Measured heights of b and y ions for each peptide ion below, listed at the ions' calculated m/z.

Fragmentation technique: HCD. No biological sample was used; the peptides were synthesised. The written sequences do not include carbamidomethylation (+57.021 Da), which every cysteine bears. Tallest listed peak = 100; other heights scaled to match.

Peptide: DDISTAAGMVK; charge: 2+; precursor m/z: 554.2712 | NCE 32
147.113	26% "y1",
231.061	51% "b2",
246.181	15% "y2",
288.662	9% "y6²⁺",
339.186	37% "y7²⁺",
344.145	11% "b3",
377.222	12% "y3",
431.177	4% "b4",
434.243	27% "y4",
505.280	25% "y5",
576.317	30% "y6",
677.365	10% "y7",
764.397	100% "y8",
862.361	4% "b9",
877.481	14% "y9"

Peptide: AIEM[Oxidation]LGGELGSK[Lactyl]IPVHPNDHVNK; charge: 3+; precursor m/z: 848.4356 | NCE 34
147.113	6% "y1",
185.128	28% "b2",
261.156	27% "y2",
314.171	27% "b3",
360.224	6% "y3",
461.206	22% "b4",
480.736	4% "y8²⁺",
497.283	18% "y4",
530.270	2% "y9²⁺",
574.291	3% "b5",
578.797	11% "y10²⁺",
612.310	3% "y5",
631.312	2% "b6",
688.333	2% "b7",
726.353	5% "y6",
778.913	1% "y13²⁺",
807.423	7% "y14²⁺",
817.376	3% "b8",
823.406	64% "y7",
863.965	4% "y15²⁺",
956.997	5% "y17²⁺",
960.465	21% "y8",
985.508	12% "y18²⁺",
1042.050	5% "y19²⁺",
1059.533	4% "y9",
1156.586	100% "y10",
1269.670	12% "y11",
1469.786	2% "y12",
1556.818	2% "y13",
1613.839	5% "y14"

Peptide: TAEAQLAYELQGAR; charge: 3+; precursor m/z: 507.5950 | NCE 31
173.092	41% "b2",
175.119	34% "y1",
246.156	10% "y2",
272.664	2% "y5²⁺",
302.135	15% "b3",
303.178	73% "y3",
337.185	2% "y6²⁺",
373.172	24% "b4",
418.717	9% "y7²⁺",
431.236	100% "y4",
501.230	45% "b5",
544.320	98% "y5",
610.325	2% "y11²⁺",
614.314	38% "b6",
673.363	71% "y6",
836.426	100% "y7",
848.415	9% "b8",
907.463	23% "y8",
977.457	8% "b9",
1020.547	2% "y9"

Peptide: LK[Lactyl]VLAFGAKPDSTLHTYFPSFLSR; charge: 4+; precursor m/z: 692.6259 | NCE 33
175.119	11% "y1",
314.207	84% "b2",
353.698	9% "y6²⁺",
375.235	2% "y3",
413.276	42% "b3",
427.232	3% "y7²⁺",
522.303	4% "y4",
526.360	5% "b4",
550.979	6% "b15³⁺",
584.661	8% "b16³⁺",
597.397	8% "b5",
609.336	8% "y5",
627.817	16% "y10²⁺",
675.346	8% "y18³⁺",
706.388	100% "y6",
720.389	7% "b19³⁺",
724.369	8% "y19³⁺",
748.048	13% "y20³⁺",
778.399	8% "y13²⁺",
785.743	15% "y21³⁺",
818.765	16% "y22³⁺",
853.457	56% "y7",
884.439	62% "y15²⁺",
948.486	8% "y16²⁺",
984.005	4% "y17²⁺",
1012.515	18% "y18²⁺",
1016.520	58% "y8",
1086.050	16% "y19²⁺",
1117.568	71% "y9",
1121.568	14% "y20²⁺",
1178.110	7% "y21²⁺",
1254.627	20% "y10",
1400.778	3% "b13",
1555.790	4% "y13",
1767.870	7% "y15"